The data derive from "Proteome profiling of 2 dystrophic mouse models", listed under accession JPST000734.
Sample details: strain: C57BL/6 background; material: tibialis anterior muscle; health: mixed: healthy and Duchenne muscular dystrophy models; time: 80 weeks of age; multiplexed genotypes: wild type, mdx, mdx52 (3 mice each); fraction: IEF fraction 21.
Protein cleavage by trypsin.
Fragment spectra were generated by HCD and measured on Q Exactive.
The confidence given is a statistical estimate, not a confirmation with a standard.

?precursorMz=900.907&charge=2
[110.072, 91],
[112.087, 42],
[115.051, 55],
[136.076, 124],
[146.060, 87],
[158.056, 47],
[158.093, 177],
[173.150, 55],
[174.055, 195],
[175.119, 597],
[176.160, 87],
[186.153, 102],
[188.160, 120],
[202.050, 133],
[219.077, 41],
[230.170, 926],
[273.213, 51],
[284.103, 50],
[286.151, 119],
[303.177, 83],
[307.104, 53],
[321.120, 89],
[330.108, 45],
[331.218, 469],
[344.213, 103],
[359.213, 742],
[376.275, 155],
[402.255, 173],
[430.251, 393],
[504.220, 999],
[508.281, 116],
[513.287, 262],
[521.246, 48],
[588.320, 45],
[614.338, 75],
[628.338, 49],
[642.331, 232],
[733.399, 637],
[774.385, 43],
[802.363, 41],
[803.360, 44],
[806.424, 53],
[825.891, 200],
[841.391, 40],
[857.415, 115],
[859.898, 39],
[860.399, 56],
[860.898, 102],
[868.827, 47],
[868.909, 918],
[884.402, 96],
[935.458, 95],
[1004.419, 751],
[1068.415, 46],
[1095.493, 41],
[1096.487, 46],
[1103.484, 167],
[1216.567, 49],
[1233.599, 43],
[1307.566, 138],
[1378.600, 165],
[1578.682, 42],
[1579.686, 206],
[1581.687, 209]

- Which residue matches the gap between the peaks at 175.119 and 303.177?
  Observed difference: 128.058. Matching residue: glutamine (Q). Residue mass: 128.059.

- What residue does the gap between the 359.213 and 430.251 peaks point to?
  The gap comes to 71.038. The residue that fits is alanine (A), residue mass 71.037.

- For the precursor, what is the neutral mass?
  A neutral mass of 1799.799 Da follows from (m/z − 1.00728) × 2.

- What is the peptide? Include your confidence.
  (+229.16)-EAM(+15.99)EC(+57.02)SDVIW(+31.99)QR
Confidence: 90%

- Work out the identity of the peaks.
  y3-NH3 = 504.220 | cleaved tag = 230.170 | precursor-CH4SO++ = 868.909 | b7-CH4SO = 1004.419 | b1 = 359.213 | y5 = 733.399 | y1 = 175.119 | a1 = 331.218 | b2 = 430.251 | b3-CH4SO = 513.287 | b4-CH4SO = 642.331 | y1-NH3 = 158.093 | a2 = 402.255 | b8-CH4SO = 1103.484 | y11-CH4SO = 1378.600 | y10-CH4SO = 1307.566 | y2-NH3 = 286.151 | y7 = 935.458 | y2 = 303.177 | b9-CH4SO = 1216.567 | y3 = 521.246 | y8 M+1 = 1096.487 | b7 = 1068.415 | imm(R-NH3) = 112.087 | y8 = 1095.493 | b5-CH4SO = 802.363

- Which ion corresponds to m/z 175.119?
  The ion observed at m/z 175.119 is y1. It represents the last residue (R), charge 1+.

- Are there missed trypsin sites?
  No missed cleavages.

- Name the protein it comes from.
  LanC-like protein 2 (Lancl2, Q9JJK2), residues 346 to 357.